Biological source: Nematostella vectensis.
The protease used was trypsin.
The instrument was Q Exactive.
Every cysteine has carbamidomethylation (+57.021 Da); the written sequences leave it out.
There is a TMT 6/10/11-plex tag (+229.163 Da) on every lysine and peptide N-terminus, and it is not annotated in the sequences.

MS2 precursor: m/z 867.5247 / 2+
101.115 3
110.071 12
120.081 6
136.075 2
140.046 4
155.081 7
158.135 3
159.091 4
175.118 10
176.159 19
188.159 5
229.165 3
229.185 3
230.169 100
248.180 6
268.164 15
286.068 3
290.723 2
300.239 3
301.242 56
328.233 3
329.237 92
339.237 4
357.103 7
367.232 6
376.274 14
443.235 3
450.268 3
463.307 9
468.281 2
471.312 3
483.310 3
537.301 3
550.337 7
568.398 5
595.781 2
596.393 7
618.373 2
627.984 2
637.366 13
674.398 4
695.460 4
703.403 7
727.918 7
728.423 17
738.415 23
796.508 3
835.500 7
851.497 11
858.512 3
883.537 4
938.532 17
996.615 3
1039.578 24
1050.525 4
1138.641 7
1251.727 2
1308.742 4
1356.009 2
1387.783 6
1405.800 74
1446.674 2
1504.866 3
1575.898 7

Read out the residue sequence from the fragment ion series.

The uncharged mass of the precursor at m/z 867.5247 (2+) is 1733.035 Da.

With water plus a proton (19.018) as the starting point, the y ladder from the C-terminus reads:
y1 376.274: +357.256 = K(+229.16)
y2 463.307: +87.033 = S
y3 550.337: +87.030 = S
y4 637.366: +87.029 = S
y5 738.415: +101.049 = T
y6 851.497: +113.082 = L/I
y7 938.532: +87.035 = S
y8 1039.578: +101.046 = T
y9 1138.641: +99.063 = V
y10 1251.727: +113.086 = L/I
y11 1308.742: +57.015 = G
y12 1405.800: +97.058 = P
From the end of the y ladder to the whole peptide (MH+): 328.24 = V with the terminal +229.16

b ladder as read from the N-terminus, with a proton (1.007) as the base:
b1 329.237: +328.230 = V with the terminal +229.16
b3 483.310: +154.073 = perhaps G + P (order unknown)
b4 596.393: +113.083 = L/I
b5 695.460: +99.067 = V
b6 796.508: +101.048 = T
b7 883.537: +87.029 = S
b8 996.615: +113.078 = L/I

Record: peptide VPGLVTSITSSSK, matched; mass 1733.034 Da, calculated. The steps do not tell L from I, so the letters chosen there are not shown by the ladders.

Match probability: 99%
Fragment matches:
155.081 → int(PG)
230.169 → tag ion
268.164 → int(PGL)
301.242 → a(1)
329.237 → b(1)
367.232 → int(PGLV)
376.274 → y(1)
463.307 → y(2)
468.281 → int(PGLVT)
483.310 → b(3)
550.337 → y(3)
568.398 → a(4)
596.393 → b(4)
637.366 → y(4)
695.460 → b(5)
703.403 → y(12)++
738.415 → y(5)
796.508 → b(6)
851.497 → y(6)
858.512 → precursor-H2O++
883.537 → b(7)
938.532 → y(7)
996.615 → b(8)
1039.578 → y(8)
1138.641 → y(9)
1251.727 → y(10)
1308.742 → y(11)
1387.783 → y(12)-H2O
1405.800 → y(12)